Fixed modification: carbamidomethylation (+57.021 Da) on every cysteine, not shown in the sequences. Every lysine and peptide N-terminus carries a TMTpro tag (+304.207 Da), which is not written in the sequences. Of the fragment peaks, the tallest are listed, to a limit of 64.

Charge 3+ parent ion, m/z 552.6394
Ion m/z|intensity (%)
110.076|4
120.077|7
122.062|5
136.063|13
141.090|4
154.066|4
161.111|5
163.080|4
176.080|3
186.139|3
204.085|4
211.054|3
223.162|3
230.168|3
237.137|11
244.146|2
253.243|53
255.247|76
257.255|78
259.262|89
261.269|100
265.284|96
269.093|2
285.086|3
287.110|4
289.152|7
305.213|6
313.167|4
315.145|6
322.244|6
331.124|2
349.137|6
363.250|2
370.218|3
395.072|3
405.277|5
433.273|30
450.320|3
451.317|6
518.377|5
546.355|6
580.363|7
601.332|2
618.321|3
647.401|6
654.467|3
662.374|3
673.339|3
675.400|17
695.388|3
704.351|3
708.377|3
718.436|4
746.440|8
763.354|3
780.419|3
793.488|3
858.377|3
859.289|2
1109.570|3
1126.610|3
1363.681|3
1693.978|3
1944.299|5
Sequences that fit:
1. QLEATNDEK, probable
Intensity explained: 12%; Bonds covered: 7 of 8; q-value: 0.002; Species: Cricetulus griseus
Annotation:
305.213	whole tag
405.277	a(1)
433.273	b(1)
451.317	y(1)
546.355	b(2)
580.363	y(2)
647.401	a(3)
675.400	b(3)
695.388	y(3)
746.440	b(4)

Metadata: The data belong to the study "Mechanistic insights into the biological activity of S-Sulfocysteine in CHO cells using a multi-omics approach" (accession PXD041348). Sample species: Cricetulus griseus. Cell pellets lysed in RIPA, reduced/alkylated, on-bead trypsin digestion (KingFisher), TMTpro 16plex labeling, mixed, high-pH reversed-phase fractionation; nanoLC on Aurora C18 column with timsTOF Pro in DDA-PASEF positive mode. Recorded for this sample: run type: fraction series; strain: CHO-K1 GS; material: cells; extract: tryptic peptides, high pH reversed-phase fraction; fraction: fraction 1. Digestion enzyme: trypsin. Data were collected on timsTOF Pro.